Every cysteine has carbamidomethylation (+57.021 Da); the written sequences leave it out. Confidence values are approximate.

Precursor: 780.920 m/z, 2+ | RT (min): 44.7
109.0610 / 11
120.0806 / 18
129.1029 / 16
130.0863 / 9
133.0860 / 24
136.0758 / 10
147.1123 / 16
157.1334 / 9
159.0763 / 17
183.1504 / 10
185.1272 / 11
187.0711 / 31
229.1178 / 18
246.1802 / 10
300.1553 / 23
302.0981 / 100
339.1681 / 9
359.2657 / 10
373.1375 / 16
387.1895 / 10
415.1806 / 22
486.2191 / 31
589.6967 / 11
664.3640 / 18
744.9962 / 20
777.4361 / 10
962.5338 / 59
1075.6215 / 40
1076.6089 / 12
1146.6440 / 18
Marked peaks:
y1 +K 147.1123
y2 +V 246.1802
y3 +L 359.2657
y6 +SSM 664.3640
y9 +GQL 962.5338
y10 +L 1075.6215
y11 +A 1146.6440
b2 +DA 187.0711
b3 +D 302.0981
b4 +L 415.1806
b5 +A 486.2191
y1-H2O 129.1029
y1-NH3 130.0863
a2 159.0763
a4 387.1895
int(LA-CO) 157.1334
int(LA) 185.1272
int(DL) 229.1178
int(ADL) 300.1553
Candidate sequences:
1. DADLALGQLSSMLVK [confident, 99%]
Elemental formula: C67H117N17O23S
Calculated mass: 1559.8229 Da
Explained intensity: 76%
Cleavages seen: 9 of 14

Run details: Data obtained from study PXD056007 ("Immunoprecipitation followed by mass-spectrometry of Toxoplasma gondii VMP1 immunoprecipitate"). Sample source (organism): Toxoplasma gondii RH. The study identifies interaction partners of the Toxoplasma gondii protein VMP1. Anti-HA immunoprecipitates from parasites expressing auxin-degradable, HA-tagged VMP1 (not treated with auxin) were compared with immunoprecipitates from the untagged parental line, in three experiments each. Recorded for this sample: strain: RH TIR1; material: tachyzoites grown in human foreskin fibroblasts; genotype: VMP1 auxin-inducible degron, HA-tagged; treatment: no auxin (IAA); time: 48 h post-infection; extract: anti-HA immunoprecipitate. Digestion enzyme: trypsin. Instrument and fragmentation method: Q Exactive HF, HCD.